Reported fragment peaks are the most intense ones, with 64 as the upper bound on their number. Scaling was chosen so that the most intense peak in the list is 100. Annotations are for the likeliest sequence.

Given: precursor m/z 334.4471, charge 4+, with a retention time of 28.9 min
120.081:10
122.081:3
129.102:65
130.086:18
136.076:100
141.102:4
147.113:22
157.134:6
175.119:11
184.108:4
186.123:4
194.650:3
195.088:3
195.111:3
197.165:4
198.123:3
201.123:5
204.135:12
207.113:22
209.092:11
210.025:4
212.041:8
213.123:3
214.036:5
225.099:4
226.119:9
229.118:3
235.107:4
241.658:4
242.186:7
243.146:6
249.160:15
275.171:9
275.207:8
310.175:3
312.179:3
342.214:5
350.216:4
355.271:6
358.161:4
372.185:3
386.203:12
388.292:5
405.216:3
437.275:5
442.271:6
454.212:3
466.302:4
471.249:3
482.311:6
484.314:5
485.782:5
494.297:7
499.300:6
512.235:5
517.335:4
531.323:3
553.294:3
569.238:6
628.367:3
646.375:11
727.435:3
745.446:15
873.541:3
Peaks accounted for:
129.102  y1-H2O+
130.086  y1-NH3+
136.076  Imm-Y
147.113  y1+
194.650  y3++
201.123  int. VE-CO
207.113  a2+
229.118  int. VE
235.107  b2+
242.186  int. LK
243.146  int. NK
275.207  y2+
342.214  int. NKV
358.161  int. VEE
388.292  y3+
437.275  y7++
485.782  y8-NH3++
494.297  y8++
517.335  y4+
628.367  y5-H2O+
646.375  y5+
727.435  y6-H2O+
745.446  y6+
873.541  y7+
Top candidate: AYINKVEELKK, almost certain, 99%
PTMs: none
Mass error: -0.9 ppm
Share of listed intensity explained: 60%
Bond coverage: 9 of 10
Organism: Homo sapiens
Measured neutral mass: 1333.759 Da

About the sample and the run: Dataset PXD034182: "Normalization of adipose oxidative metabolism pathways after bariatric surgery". The sample material stems from Homo sapiens. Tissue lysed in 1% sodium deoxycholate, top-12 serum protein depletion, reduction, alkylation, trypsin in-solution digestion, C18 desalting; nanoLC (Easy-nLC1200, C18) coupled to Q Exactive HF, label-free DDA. Sample details: material: subcutaneous abdominal adipose tissue; clinical group: morbid obesity; time: baseline (at surgery). The proteins were cleaved with trypsin. Instrument: Q Exactive HF (fragmentation by HCD).